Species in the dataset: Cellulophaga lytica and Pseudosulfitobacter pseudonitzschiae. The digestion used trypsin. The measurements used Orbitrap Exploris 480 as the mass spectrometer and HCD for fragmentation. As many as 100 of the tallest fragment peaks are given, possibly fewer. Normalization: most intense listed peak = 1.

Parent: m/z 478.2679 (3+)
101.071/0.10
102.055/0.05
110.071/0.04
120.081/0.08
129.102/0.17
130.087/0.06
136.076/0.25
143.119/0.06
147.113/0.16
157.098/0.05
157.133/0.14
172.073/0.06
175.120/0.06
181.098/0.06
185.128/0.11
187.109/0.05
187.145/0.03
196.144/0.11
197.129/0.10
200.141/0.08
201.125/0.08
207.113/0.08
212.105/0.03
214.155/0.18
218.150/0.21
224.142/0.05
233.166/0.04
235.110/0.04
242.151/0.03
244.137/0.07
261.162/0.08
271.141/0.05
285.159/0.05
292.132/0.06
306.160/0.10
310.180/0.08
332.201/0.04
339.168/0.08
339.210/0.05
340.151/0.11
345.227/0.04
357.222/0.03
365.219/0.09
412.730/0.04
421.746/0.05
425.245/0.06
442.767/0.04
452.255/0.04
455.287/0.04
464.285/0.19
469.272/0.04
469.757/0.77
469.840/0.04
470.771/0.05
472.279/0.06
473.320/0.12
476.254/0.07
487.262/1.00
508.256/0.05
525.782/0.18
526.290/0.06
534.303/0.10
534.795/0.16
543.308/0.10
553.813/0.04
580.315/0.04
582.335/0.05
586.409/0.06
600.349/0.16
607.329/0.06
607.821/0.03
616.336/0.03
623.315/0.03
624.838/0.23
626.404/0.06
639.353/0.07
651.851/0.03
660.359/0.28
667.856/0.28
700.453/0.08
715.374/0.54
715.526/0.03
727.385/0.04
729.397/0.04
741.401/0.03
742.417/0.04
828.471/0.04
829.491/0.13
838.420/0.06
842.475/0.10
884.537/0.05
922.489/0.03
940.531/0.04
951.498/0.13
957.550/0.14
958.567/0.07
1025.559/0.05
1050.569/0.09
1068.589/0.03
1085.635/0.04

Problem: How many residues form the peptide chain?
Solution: 12 residues long.

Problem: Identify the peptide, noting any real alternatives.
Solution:
* IAYQQENLGLRK | 99%

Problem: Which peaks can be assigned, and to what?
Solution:
101.071	Imm-Q
102.055	Imm-E
129.102	y(1)-H2O
130.087	y(1)-NH3
136.076	Imm-Y
147.113	y(1)
157.133	a(2)
185.128	b(2)
200.141	y(3)-NH3(2+)
285.159	int(NLG)
470.771	y(8)-NH3(2+)
473.320	y(4)
476.254	b(4)
534.303	y(9)-H2O(2+)
534.795	y(9)-NH3(2+)
543.308	y(9)(2+)
586.409	y(5)
616.336	y(10)-NH3(2+)
624.838	y(10)(2+)
651.851	y(11)-NH3(2+)
660.359	y(11)(2+)
700.453	y(6)
829.491	y(7)
940.531	y(8)-NH3
957.550	y(8)
1068.589	y(9)-NH3

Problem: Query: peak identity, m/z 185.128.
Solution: The signal at m/z 185.128 is annotated b(2): the first 2 residues (IA), charge 1+.

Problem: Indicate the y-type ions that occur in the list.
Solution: y1, y4, y5, y6, y7, y8, y9, y10 and y11.

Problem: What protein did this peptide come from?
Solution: Polysaccharide deacetylase Est4B (Celly_2627, F0R9U9, Cellulophaga lytica), residues 67 to 78.